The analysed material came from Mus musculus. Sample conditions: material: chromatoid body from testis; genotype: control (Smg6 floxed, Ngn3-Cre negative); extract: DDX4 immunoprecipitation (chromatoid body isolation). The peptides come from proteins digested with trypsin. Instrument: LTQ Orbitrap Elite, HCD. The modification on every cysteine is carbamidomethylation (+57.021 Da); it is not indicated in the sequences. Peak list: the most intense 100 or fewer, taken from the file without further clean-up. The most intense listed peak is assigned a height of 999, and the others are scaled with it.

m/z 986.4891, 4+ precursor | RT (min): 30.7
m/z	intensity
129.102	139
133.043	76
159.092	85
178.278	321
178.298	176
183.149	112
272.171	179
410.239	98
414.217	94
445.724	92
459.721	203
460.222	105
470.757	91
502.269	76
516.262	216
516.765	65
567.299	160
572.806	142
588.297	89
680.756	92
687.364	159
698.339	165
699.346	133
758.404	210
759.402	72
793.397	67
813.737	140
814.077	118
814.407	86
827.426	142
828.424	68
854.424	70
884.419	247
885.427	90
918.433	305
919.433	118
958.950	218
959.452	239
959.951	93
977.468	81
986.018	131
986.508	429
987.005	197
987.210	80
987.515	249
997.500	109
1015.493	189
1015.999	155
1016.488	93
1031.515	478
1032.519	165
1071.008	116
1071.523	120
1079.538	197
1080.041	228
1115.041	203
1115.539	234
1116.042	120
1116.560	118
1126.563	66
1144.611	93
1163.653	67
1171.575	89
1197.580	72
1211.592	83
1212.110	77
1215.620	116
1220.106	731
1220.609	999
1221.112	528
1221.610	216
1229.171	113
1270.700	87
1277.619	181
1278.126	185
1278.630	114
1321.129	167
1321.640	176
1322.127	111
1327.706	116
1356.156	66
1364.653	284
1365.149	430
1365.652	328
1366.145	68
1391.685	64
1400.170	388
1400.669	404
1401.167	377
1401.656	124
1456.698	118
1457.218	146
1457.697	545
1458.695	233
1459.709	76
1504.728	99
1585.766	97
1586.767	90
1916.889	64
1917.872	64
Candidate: VGSKSEVACLLASSDPLAQISEDKPYAELWMGTHPR
P(correct): 0.99
Formula: C172H272N46O56S2 | Monoisotopic mass: 3941.9292 Da | Error: -0.5 ppm | Bonds covered: 22 of 35 | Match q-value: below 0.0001 | Species: Mus musculus | Precursor neutral mass: 3941.927 Da | Residues the ladder does not order: V1-E6, A18-Q19, S21-D23, P25-Y26, A27-E28, G32-H34, P35-R36
Peak identities: y2 +PR 272.171 | y5 +GTH 567.299 | y6 +M 698.339 | y7 +W 884.419 | y8 +L 997.500 | y10 +AE 1197.580 | y12 +PY 1457.697 | y13^2 +K 793.397 | y16 +SED 1916.889 | y16^2 958.950 | y17^2 +I 1015.493 | y19^2 +AQ 1115.041 | y20^2 +L 1171.575 | y21^2 +P 1220.106 | y21^3 813.737 | y22^2 +D 1277.619 | y23^2 +S 1321.129 | y24^2 +S 1364.653 | y25^2 +A 1400.170 | y26^2 +L 1456.698 | b6 588.297 | b7 +V 687.364 | b8 +A 758.404 | b9 +C 918.433 | b9^2 459.721 | b10 +L 1031.515 | b10^2 516.262 | b11 +L 1144.611 | b11^2 572.806 | b15 1504.728 | y18-NH3^2 1071.008 | y21-NH3^2 1211.592 | a2 129.102 | internal PLAQ 410.239 | imm(C(cam)) 133.043 | imm(W) 159.092 | b9^2+i 460.222 | b10^2+i 516.765 | y6+i 699.346 | b8+i 759.402 | y21^3+i 814.077 | y21^3+2i 814.407 | y7+i 885.427 | b9+i 919.433 | y16^2+i 959.452 | y16^2+2i 959.951 | y17^2+i 1015.999 | b10+i 1032.519 | y19^2+i 1115.539 | y19^2+2i 1116.042 | y21^2+i 1220.609 | y21^2+2i 1221.112 | y21^2+3i 1221.610 | y22^2+i 1278.126 | y22^2+2i 1278.630 | y23^2+i 1321.640 | y24^2+i 1365.149 | y24^2+2i 1365.652 | y24^2+3i 1366.145 | y25^2+i 1400.669 | y25^2+2i 1401.167 | y12+i 1458.695 | y12+2i 1459.709